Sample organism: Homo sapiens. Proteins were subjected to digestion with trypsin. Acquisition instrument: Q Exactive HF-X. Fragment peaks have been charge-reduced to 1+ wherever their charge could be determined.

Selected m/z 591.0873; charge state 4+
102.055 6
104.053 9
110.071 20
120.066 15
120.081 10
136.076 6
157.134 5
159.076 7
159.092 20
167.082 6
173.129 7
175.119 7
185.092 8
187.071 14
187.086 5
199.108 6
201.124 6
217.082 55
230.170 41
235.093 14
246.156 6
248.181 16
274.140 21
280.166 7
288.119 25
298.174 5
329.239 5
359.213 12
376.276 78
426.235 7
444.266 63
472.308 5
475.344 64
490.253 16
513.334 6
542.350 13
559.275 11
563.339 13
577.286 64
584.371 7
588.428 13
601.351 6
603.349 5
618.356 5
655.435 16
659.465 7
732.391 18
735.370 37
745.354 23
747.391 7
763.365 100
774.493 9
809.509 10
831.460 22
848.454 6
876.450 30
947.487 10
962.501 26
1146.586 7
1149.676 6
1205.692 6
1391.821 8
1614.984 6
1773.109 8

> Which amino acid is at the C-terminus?
K (lysine).

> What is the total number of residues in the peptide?
Its length is 17 residues.

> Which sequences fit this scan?
1. MNK[+229.1629]EVMPSIQSLDALVK[+229.1629] | very strong

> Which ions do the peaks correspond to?
  376.276 y1
  475.344 y2
  230.170 intact tag
  962.501 b6
  831.460 b5
  732.391 b4
  588.428 y3
  104.053 M immonium
  774.493 y5
  659.465 y4
  280.166 int. PSI-H2O
  426.235 int. PSIQ
  1146.586 b8
  102.055 E immonium
  601.351 int. NK[+229.1629]E
  603.349 b3
  298.174 int. PSI

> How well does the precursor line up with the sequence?
The theoretical value, m/z 591.0876, yields a relative error of -0.5 ppm.

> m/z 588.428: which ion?
The signal at m/z 588.428 corresponds to y3, namely the last 3 residues (LVK), charge 1+.

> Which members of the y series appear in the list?
y1, y2, y3, y4 and y5.

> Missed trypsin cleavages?
1 found, after K3.